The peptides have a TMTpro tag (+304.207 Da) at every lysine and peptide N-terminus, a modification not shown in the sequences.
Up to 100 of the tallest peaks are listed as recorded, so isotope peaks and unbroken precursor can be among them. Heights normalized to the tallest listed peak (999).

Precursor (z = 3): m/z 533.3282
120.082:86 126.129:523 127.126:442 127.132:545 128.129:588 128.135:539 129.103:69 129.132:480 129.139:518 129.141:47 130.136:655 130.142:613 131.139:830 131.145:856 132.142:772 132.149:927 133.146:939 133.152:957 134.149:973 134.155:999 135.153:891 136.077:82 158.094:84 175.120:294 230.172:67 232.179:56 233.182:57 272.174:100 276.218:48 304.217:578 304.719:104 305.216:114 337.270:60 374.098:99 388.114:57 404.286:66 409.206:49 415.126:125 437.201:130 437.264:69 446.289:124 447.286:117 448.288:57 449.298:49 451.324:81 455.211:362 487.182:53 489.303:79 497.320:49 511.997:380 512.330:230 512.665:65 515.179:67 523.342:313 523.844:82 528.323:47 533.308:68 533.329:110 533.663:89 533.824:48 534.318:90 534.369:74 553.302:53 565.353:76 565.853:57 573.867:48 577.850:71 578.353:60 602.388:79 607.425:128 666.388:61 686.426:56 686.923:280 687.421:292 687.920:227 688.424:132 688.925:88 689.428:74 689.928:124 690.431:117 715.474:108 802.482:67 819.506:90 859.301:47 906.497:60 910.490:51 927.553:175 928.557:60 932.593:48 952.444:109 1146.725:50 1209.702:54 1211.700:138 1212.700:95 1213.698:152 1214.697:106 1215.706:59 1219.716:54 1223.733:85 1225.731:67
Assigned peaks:
126.129	reporter ion
127.126	reporter ion
127.132	reporter ion
128.129	reporter ion
128.135	reporter ion
129.132	reporter ion
129.139	reporter ion
129.141	reporter ion
130.136	reporter ion
130.142	reporter ion
131.139	reporter ion
131.145	reporter ion
132.142	reporter ion
132.149	reporter ion
133.146	reporter ion
133.152	reporter ion
134.149	reporter ion
134.155	reporter ion
135.153	reporter ion
158.094	y1-NH3
175.120	y1
304.217	y2++
304.719	y2++ M+1
305.216	intact tag
489.303	b2-CH4SO
511.997	p-CH4SO+++
512.330	p-CH4SO+++ M+1
512.665	p-CH4SO+++ M+2
523.342	y6++
523.844	y6++ M+1
533.329	p+++
533.663	p+++ M+1
553.302	b2
565.353	y7-NH3++
565.853	y7-NH3++ M+1
573.867	y7++
602.388	b3-CH4SO
607.425	y2
666.388	b3
715.474	b4-CH4SO
802.482	y4-NH3
819.506	y4
927.553	b6-CH4SO
928.557	b6-CH4SO M+1
932.593	y5
1146.725	y7
Candidate peptides:
1) M(+15.99)TILPDKR (confidence 99%)
Modifications: oxidation on M1
Molecular formula: C58[13C]14H126N14[15N]4O19S
Theoretical neutral mass: 1596.9518 Da
Precursor mass error: +6.8 ppm
Intensity explained: 77%
Cleavages seen: 6 of 7
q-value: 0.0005
Protein's organism: Mus musculus
Precursor neutral mass: 1596.963 Da
Order not shown by the fragments: P5-D6

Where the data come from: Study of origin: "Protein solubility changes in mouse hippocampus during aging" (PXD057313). The analysed material came from Mus musculus. Recorded for this sample: run type: fraction series; material: hippocampus; fraction: 9. The digestion used trypsin. Instrument: Orbitrap Exploris 480, HCD.